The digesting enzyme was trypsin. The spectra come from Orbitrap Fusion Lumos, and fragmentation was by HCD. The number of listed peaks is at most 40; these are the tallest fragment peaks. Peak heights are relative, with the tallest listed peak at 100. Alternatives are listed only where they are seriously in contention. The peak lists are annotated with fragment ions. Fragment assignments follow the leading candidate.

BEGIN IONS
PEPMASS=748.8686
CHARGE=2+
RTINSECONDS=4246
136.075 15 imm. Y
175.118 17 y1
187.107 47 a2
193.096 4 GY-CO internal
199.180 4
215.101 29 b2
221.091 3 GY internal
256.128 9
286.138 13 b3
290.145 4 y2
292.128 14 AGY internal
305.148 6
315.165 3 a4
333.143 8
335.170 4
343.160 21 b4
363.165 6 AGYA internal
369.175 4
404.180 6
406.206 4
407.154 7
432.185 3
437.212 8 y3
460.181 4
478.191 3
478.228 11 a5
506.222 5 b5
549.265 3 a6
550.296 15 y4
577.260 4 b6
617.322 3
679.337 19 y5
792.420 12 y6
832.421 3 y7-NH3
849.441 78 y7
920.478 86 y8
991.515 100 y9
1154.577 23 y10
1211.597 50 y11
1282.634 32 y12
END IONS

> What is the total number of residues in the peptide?
14 residues in total.

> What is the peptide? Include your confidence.
DVAGYAAGLELFDR 99%